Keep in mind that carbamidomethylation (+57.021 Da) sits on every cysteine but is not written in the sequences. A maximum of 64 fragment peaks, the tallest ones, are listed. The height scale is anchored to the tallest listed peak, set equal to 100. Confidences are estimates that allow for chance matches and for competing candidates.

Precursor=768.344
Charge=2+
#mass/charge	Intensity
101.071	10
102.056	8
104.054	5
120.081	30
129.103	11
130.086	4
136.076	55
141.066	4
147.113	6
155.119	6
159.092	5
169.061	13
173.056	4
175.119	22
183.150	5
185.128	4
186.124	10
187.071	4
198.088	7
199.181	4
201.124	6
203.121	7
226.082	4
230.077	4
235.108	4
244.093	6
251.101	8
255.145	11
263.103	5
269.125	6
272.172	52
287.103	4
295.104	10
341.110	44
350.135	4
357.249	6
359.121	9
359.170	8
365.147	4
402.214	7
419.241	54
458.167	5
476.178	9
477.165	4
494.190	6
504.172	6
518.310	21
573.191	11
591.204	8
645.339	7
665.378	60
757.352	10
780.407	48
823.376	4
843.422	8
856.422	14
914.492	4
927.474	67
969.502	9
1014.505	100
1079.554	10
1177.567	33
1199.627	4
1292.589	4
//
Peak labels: 175.119 y1 +R, 272.172 y2 +P, 419.241 y3 +F, 518.310 y4 +V, 665.378 y5 +F, 780.407 y6 +D, 927.474 y7 +F, 1014.505 y8 +S, 1177.567 y9 +Y, 1292.589 y10 +D, 187.071 b2 +EG, 244.093 b3 +G, 359.121 b4 +D, 255.145 y2-NH3, 402.214 y3-NH3, 169.061 b2-H2O, 226.082 b3-H2O, 341.110 b4-H2O, 504.172 b5-H2O, 591.204 b6-H2O, 102.056 a1, 173.056 internal-GD, 230.077 internal-GGD, 235.108 internal-SF, 251.101 internal-YS, 263.103 internal-FD, 350.135 internal-SFD, 120.081 F immonium, 136.076 Y immonium
Peptide matches:
#1 EGGDYSFDFVFPR: 0.99
Modifications: none
Bond coverage: 11 of 12
Species: Trypanosoma brucei
Measured neutral mass: 1534.673 Da

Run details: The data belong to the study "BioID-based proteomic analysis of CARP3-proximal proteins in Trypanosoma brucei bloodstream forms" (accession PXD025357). The biological material was derived from Trypanosoma brucei. Recorded for this sample: material: cells; time: bloodstream form. The enzyme used for digestion was trypsin. Measured on Q Exactive. Fragments with a clear isotope pattern were recalculated as singly charged ions.